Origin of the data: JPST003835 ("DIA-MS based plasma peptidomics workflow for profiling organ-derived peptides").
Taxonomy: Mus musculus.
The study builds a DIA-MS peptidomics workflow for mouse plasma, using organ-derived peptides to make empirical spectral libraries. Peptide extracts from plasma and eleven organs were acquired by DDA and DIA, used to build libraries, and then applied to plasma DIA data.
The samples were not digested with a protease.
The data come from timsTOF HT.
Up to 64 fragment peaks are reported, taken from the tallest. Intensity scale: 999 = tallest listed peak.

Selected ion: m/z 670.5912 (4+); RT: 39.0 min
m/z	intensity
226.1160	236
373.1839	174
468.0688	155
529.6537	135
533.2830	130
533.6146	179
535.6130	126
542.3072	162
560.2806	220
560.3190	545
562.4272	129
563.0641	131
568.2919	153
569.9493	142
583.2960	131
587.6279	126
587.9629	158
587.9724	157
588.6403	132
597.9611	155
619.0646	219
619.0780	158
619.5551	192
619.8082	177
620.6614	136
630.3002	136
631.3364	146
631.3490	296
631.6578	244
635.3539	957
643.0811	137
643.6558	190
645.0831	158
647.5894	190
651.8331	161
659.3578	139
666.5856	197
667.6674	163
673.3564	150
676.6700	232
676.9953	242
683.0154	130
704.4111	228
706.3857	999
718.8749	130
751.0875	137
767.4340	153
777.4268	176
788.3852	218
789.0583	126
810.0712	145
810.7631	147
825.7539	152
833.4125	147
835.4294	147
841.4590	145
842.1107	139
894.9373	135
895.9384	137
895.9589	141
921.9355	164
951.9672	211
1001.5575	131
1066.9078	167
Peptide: ASSKWLDGFRKWYYNAAGFNKLG, 0.90
Modifications: none
Elemental formula: C127H179N33O32
Precursor mass error: -1.4 ppm
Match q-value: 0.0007
Protein: Cytochrome b-c1 complex subunit 7 (Uqcrb, Q9D855)
Residues: 9-31
Species: Mus musculus
Neutral mass: 2678.336 Da
Stretches of unproven order: A1-W5, G8-Y14, G18-G23
Peak labels: 706.3857 [y7], 635.3539 [y6], 560.2806 [b5], 788.3852 [b7], 951.9672 [b15^2], 777.4268 [y8], 673.3564 [b6], 631.3364 [y16^3], 894.9373 [b14^2]